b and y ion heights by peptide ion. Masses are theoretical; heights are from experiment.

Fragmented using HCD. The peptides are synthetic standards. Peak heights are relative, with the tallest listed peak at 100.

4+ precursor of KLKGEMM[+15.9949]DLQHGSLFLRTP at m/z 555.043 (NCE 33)
(116.071,21.5) <y1>
(186.120,8.1) <b5^3+>
(242.186,19.6) <b2>
(317.190,10.5) <y5^2+>
(370.281,5.5) <b3>
(373.219,24.0) <y3>
(443.221,12.4) <b11^3+>
(462.229,7.3) <b12^3+>
(475.228,11.4) <b8^2+>
(486.303,69.7) <y4>
(491.239,9.6) <b13^3+>
(514.288,37.1) <y9^2+>
(531.770,8.8) <b9^2+>
(595.799,7.0) <b10^2+>
(633.372,100.0) <y5>
(634.859,13.5) <y11^2+>
(659.329,22.0) <y17^3+>
(687.386,8.0) <b6>
(692.373,46.9) <y12^2+>
(697.024,18.3) <y18^3+>
(736.355,12.1) <b13^2+>
(746.456,36.1) <y6>
(765.890,21.1) <y13^2+>
(833.488,33.5) <y7>
(866.431,7.0) <b15^2+>
(890.509,54.7) <y8>
(924.443,22.3) <y16^2+>
(1027.568,16.9) <y9>

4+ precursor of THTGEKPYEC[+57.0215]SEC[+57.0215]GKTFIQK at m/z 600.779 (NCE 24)
(147.113,7.9) <y1>
(239.114,43.5) <b2>
(275.171,2.1) <y2>
(340.162,6.4) <b3>
(376.190,1.2) <b7^2+>
(388.255,1.1) <y3>
(411.248,0.9) <y7^2+>
(491.263,6.5) <y8^2+>
(522.243,2.2) <b9^2+>
(526.226,2.6) <b5>
(527.210,0.9) <b13^3+>
(582.932,15.7) <y14^3+>
(599.300,1.3) <y10^2+>
(602.259,2.4) <b10^2+>
(622.598,1.4) <b16^3+>
(625.631,1.6) <y15^3+>
(636.372,5.0) <y5>
(654.321,4.0) <b6>
(671.621,3.0) <b17^3+>
(679.316,2.8) <y11^2+>
(687.652,17.3) <y17^3+>
(709.315,5.3) <b18^3+>
(710.296,5.1) <b12^2+>
(721.335,100.0) <y18^3+>
(743.837,4.9) <y12^2+>
(752.002,4.3) <b19^3+>
(767.021,1.3) <y19^3+>
(790.311,2.1) <b13^2+>
(818.822,2.2) <b14^2+>
(825.369,2.1) <y13^2+>
(873.895,8.0) <y14^2+>
(937.942,1.3) <y15^2+>

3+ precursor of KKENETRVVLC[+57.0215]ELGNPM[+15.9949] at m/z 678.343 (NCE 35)
(129.102,40.5) <b2^2+>
(166.053,38.0) <y1>
(257.197,4.9) <b2>
(263.106,100.0) <y2>
(377.149,1.6) <y3>
(386.240,1.2) <b3>
(443.741,1.1) <b7^2+>
(493.275,1.0) <b8^2+>
(500.283,1.0) <b4>
(542.809,4.1) <b9^2+>
(599.351,5.1) <b10^2+>
(629.325,1.4) <b5>
(679.366,26.7) <b11^2+>
(743.888,18.1) <b12^2+>
(800.430,8.1) <b13^2+>
(828.941,9.3) <b14^2+>
(885.962,11.9) <b15^2+>
(886.474,13.8) <b7>
(1084.611,1.9) <b9>
(1197.695,1.8) <b10>

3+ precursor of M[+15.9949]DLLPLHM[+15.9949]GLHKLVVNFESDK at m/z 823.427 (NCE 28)
(147.113,7.2) <y1>
(263.070,28.7) <b2>
(349.172,6.1) <y3>
(376.154,60.3) <b3>
(478.214,1.5) <y4>
(489.238,10.9) <b4>
(589.824,1.5) <y10^2+>
(625.283,1.8) <y5>
(645.820,1.9) <b11^2+>
(709.868,4.4) <b12^2+>
(739.326,2.8) <y6>
(743.407,1.7) <y13^2+>
(766.410,6.4) <b13^2+>
(816.924,2.3) <y14^2+>
(836.433,1.6) <b7>
(838.394,7.2) <y7>
(885.454,8.4) <y15^2+>
(937.463,8.4) <y8>
(941.996,2.6) <y16^2+>
(990.522,100.0) <y17^2+>
(1047.064,13.6) <y18^2+>
(1050.547,9.3) <y9>
(1103.606,5.6) <y19^2+>
(1161.585,4.8) <b20^2+>
(1178.642,2.6) <y10>
(1315.700,2.1) <y11>

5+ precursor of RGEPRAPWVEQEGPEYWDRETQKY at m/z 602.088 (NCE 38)
(182.081,33.3) <y1>
(298.667,10.5) <b5^2+>
(310.176,23.3) <y2>
(317.503,2.7) <b8^3+>
(334.185,12.3) <b6^2+>
(343.172,27.4) <b3>
(382.712,7.6) <b7^2+>
(475.751,83.7) <b8^2+>
(505.569,3.6) <y11^3+>
(525.286,63.1) <b9^2+>
(563.270,5.0) <y8^2+>
(589.807,73.9) <b10^2+>
(596.326,3.6) <b5>
(644.801,9.5) <y9^2+>
(653.836,30.2) <b11^2+>
(709.323,3.2) <y10^2+>
(718.357,6.5) <b12^2+>
(746.868,7.9) <b13^2+>
(757.849,5.8) <y11^2+>
(786.360,4.6) <y12^2+>
(795.395,100.0) <b14^2+>
(824.426,9.2) <y6>
(939.453,6.7) <y7>
(979.432,4.9) <y15^2+>
(1125.532,11.7) <y8>
(1288.596,5.6) <y9>

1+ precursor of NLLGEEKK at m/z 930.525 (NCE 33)
(147.113,29.4) <y1>
(228.134,96.4) <b2>
(275.208,54.8) <y2>
(341.218,47.6) <b3>
(404.250,50.6) <y3>
(533.293,19.2) <y4>
(590.314,100.0) <y5>
(703.398,59.3) <y6>
(784.420,16.8) <b7>

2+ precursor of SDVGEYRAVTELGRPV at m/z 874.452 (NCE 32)
(203.066,1.6) <b2>
(215.139,17.1) <y2>
(302.135,1.2) <b3>
(359.156,1.4) <b4>
(371.240,0.9) <y3>
(428.262,2.2) <y4>
(488.199,1.6) <b5>
(541.346,8.9) <y5>
(549.325,1.0) <y10^2+>
(604.283,0.7) <b11^2+>
(630.857,18.4) <y11^2+>
(651.262,0.4) <b6>
(670.388,1.8) <y6>
(695.378,0.4) <y12^2+>
(723.889,7.9) <y13^2+>
(767.386,31.5) <b14^2+>
(771.436,5.1) <y7>
(773.423,100.0) <y14^2+>
(807.363,2.3) <b7>
(815.913,1.7) <b15^2+>
(830.936,0.6) <y15^2+>
(870.504,4.1) <y8>
(878.400,0.7) <b8>
(941.541,7.1) <y9>
(977.469,1.9) <b9>
(1078.516,0.7) <b10>
(1207.559,6.1) <b11>
(1320.643,1.4) <b12>
(1377.664,1.4) <b13>

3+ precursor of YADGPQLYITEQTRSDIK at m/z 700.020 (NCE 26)
(147.113,6.4) <y1>
(235.108,28.2) <b2>
(260.197,17.6) <y2>
(309.682,3.3) <y5^2+>
(350.135,11.4) <b3>
(407.156,3.3) <b4>
(595.822,3.7) <y10^2+>
(677.354,18.5) <y11^2+>
(733.896,11.5) <y12^2+>
(846.452,25.1) <y14^2+>
(874.963,43.8) <y15^2+>
(919.931,5.1) <b16^2+>
(932.476,100.0) <y16^2+>
(967.995,41.0) <y17^2+>
(1190.638,24.9) <y10>